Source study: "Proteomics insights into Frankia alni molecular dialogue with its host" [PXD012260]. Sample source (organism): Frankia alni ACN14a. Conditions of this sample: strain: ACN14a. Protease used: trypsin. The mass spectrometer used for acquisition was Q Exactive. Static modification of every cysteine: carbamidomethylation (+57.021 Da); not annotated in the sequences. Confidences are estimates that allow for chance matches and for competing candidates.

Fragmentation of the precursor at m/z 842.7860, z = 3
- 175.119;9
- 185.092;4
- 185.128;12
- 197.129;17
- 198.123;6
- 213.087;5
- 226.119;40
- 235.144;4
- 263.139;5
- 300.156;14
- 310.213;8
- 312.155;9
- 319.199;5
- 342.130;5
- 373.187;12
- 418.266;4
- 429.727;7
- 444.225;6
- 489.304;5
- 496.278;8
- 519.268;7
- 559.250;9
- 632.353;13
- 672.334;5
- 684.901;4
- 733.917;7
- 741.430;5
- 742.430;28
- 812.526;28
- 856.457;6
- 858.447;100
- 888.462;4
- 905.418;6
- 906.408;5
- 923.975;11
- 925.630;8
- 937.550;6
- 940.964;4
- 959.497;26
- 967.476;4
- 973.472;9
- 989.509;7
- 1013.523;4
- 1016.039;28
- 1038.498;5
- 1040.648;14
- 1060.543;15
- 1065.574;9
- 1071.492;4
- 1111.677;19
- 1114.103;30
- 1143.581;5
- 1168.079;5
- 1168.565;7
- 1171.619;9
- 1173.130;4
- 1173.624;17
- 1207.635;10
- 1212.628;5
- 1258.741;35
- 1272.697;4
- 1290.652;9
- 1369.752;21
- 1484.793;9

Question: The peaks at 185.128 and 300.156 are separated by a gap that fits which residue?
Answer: Peak-to-peak difference 115.028; matches aspartate (D), residue mass 115.027.

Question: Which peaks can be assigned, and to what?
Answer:
- y1, 175.119
- internal DP-CO, 185.092
- b2, 185.128
- internal PV, 197.129
- internal DP, 213.087
- b3, 300.156
- internal PVL, 310.213
- internal DPV, 312.155
- internal DPE, 342.130
- y7^2+, 429.727
- b5, 496.278
- y4, 519.268
- y5, 632.353
- y7, 858.447
- y15^2+, 888.462
- y16^2+, 923.975
- y17^2+, 959.497
- y8, 973.472
- y18^2+, 1016.039
- y19^2+, 1065.574
- y20^2+, 1114.103
- y10, 1143.581
- y21^2+, 1171.619
- y11, 1290.652

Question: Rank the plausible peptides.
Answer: IADPVLAATRLDFGIDPELGTWR
Probability: 0.99

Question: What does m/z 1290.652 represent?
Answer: m/z 1290.652 = y11; the last 11 residues (FGIDPELGTWR), charge 1+.